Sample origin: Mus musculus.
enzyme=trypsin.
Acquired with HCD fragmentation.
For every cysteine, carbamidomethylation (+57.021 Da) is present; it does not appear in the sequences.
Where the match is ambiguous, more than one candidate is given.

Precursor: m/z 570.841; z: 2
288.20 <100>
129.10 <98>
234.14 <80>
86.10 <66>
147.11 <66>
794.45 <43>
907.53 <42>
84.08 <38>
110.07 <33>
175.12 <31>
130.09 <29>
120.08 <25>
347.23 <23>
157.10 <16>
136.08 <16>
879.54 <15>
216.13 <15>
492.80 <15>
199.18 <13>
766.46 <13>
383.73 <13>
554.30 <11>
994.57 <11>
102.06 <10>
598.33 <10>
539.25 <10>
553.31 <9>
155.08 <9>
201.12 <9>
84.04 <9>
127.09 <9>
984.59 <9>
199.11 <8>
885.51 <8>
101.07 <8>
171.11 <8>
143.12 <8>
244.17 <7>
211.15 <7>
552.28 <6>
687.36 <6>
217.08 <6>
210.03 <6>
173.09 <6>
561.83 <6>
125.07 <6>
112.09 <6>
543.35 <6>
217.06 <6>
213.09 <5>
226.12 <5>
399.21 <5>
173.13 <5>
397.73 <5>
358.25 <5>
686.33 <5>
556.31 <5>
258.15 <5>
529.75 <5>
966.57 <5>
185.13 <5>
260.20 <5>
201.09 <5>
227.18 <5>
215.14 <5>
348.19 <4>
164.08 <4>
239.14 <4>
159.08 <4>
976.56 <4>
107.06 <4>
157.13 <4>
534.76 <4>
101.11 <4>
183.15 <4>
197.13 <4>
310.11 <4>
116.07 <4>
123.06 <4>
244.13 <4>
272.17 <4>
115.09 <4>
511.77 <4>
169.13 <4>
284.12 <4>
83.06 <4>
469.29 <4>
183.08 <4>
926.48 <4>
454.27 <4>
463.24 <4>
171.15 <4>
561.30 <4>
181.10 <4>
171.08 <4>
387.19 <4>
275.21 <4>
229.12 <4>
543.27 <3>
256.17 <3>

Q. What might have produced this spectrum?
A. GVVGREPVLSK [0.99]

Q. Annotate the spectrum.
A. imm. E-H2O at 84.04, imm. K-NH3 at 84.08, imm. L/I at 86.10, imm. K at 101.11, imm. E at 102.06, imm. R-NH3 at 112.09, a_2+ at 129.10, y_1-NH3+ at 130.09, y_1+ at 147.11, b_2+ at 157.10, PV-CO internal at 169.13, LS-CO internal at 173.13, PV internal at 197.13, LS internal at 201.12, y_2-H2O+ at 216.13, y_2+ at 234.14, b_3+ at 256.17, y_3+ at 347.23, b_7++ at 348.19, b_8++ at 397.73, b_9++ at 454.27, b_5+ at 469.29, y_9++ at 492.80, y_5+ at 543.35, p-H2O++ at 561.83, b_6+ at 598.33, a_8+ at 766.46, b_8+ at 794.45, a_9+ at 879.54, y_8+ at 885.51, b_9+ at 907.53, y_9-H2O+ at 966.57, b_10-H2O+ at 976.56, y_9+ at 984.59, b_10+ at 994.57

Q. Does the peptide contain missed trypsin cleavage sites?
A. 1, C-terminal to R5.